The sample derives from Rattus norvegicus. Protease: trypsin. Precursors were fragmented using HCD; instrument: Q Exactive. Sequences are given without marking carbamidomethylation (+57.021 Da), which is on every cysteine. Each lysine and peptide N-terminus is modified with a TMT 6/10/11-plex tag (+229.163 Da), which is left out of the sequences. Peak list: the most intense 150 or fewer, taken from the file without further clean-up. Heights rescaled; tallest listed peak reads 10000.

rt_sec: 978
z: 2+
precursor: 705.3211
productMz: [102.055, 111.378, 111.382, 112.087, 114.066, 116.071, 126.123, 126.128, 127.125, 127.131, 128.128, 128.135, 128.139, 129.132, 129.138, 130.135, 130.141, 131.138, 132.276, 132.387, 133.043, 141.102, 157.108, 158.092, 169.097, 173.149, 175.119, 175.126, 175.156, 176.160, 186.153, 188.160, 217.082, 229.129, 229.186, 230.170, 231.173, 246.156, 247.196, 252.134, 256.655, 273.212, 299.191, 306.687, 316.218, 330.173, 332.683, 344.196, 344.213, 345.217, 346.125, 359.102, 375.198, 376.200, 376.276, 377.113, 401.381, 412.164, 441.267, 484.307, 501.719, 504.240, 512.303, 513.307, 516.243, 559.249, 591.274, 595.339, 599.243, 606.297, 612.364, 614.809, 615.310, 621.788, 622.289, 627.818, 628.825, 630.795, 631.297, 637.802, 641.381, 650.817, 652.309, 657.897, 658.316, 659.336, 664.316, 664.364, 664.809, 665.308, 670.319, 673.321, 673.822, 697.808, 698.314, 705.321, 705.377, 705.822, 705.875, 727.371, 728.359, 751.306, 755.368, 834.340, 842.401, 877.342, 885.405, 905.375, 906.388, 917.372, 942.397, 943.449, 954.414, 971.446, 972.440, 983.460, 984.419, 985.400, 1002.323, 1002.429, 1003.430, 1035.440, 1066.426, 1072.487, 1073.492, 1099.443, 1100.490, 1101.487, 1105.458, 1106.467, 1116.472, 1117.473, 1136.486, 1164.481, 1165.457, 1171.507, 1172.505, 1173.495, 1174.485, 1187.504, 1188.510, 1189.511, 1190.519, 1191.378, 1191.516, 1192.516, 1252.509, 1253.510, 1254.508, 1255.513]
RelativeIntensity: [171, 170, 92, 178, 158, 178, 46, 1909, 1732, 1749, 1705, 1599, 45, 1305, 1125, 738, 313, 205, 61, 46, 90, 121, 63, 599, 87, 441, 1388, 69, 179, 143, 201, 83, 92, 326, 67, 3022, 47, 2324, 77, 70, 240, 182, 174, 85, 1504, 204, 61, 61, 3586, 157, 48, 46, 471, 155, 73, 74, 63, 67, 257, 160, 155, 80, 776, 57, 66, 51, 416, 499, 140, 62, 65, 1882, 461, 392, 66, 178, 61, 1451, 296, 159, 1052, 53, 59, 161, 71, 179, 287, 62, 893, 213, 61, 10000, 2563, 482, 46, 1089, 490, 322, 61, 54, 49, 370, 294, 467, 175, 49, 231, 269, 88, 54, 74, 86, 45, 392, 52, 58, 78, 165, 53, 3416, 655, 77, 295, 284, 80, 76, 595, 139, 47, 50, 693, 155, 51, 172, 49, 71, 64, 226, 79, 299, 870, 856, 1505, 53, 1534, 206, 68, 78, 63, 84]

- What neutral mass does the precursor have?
  1408.628 Da [(m/z − 1.00728) × 2].

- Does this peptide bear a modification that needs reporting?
  The answer is yes: oxidation on M4.

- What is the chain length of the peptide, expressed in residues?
  Its length is 10 residues.

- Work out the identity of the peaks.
  175.119 y1 +R | 246.156 y2 +A | 375.198 y3 +E | 504.240 y4 +E | 591.274 y5 +S | 751.306 y6 +C | 1066.426 y9 +PAM[+15.9949] | 344.213 b1 +N | 441.267 b2 +P | 512.303 b3 +A | 659.336 b4 +M[+15.9949] | 1035.440 b7 +CSE | 1164.481 b8 +E | 157.108 y1-H2O | 158.092 y1-NH3 | 229.129 y2-NH3 | 834.340 y7-CH4SO | 905.375 y8-CH4SO | 1002.429 y9-CH4SO | 595.339 b4-CH4SO | 755.368 b5-CH4SO | 842.401 b6-CH4SO | 971.446 b7-CH4SO | 1100.490 b8-CH4SO | 316.218 a1 | 484.307 a3 | 1136.486 a8 | 673.321 prec-CH4SO²⁺ | 705.321 prec²⁺ | 346.125 internal SEE | 359.102 internal CSE-H2O | 377.113 internal CSE | 102.055 imm E | 112.087 imm R-NH3 | 133.043 imm C(cam) | 230.170 whole tag | 126.123 reporter | 126.128 reporter | 127.125 reporter | 127.131 reporter | 128.128 reporter | 128.135 reporter | 128.139 reporter | 129.132 reporter | 129.138 reporter | 130.135 reporter | 130.141 reporter | 131.138 reporter | 231.173 whole tag 13C | 345.217 b1 13C | 376.200 y3 13C | 513.307 b3 13C | 673.822 prec-CH4SO²⁺ 13C | 705.822 prec²⁺ 13C | 1003.430 y9-CH4SO 13C | 1101.487 b8-CH4SO 13C

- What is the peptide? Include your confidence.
  NPAM[+15.9949]CSEEAR
How sure: 0.99

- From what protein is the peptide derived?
  E3 ubiquitin-protein ligase XIAP (Xiap, Q9R0I6), residues 157 to 166 (not unique: other genes encoding it, 1).

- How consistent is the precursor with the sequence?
  The error is -0.1 ppm relative to the theoretical m/z of 705.3212.

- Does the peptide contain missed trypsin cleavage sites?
  None were missed.